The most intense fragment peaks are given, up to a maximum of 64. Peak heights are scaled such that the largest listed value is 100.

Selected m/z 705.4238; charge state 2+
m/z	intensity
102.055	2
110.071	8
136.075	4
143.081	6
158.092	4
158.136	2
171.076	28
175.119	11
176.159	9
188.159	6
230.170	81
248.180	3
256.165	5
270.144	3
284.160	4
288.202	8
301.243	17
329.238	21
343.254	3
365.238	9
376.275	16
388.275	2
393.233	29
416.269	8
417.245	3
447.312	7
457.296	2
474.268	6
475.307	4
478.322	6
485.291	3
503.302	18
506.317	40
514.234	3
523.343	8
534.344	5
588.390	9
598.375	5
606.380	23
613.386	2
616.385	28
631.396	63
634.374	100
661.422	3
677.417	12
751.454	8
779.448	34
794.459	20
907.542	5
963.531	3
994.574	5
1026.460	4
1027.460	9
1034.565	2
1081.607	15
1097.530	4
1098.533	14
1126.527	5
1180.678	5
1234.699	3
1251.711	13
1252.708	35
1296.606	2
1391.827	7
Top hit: (+229.16)-VSSLYPSAK(+229.16) (confident)
Modified residues: a TMT 6/10/11-plex tag on the N-terminus and a TMT 6/10/11-plex tag on K9 | Precursor error: -0.1 ppm | Explained intensity: 46% | From protein: Signal transducing adapter molecule 1 (NEMVEDRAFT_v1g239962, A7RQF8) | Residues: 211-219 | Taxon: Nematostella vectensis | Measured neutral mass: 1408.833 Da | Residues whose order the peaks leave open: none
Explained peaks: [(136.075, "immonium Y"), (230.170, "intact tag"), (301.243, "a1"), (329.238, "b1"), (376.275, "y1"), (388.275, "a2"), (416.269, "b2"), (447.312, "y2"), (475.307, "a3"), (485.291, "b3-18"), (503.302, "b3"), (534.344, "y3"), (588.390, "a4"), (598.375, "b4-18"), (613.386, "y4-18"), (616.385, "b4"), (631.396, "y4"), (751.454, "a5"), (779.448, "b5"), (794.459, "y5"), (907.542, "y6"), (963.531, "b7"), (994.574, "y7"), (1034.565, "b8"), (1081.607, "y8")]

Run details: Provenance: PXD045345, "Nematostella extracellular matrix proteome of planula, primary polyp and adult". Derived from Nematostella vectensis. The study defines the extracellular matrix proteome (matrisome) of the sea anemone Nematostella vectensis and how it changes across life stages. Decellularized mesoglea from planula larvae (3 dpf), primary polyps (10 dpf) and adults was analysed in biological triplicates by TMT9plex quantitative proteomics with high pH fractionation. The sample: material: decellularized mesoglea (extracellular matrix). Peptides were generated by digestion with trypsin. Measurements were performed with Q Exactive as the instrument.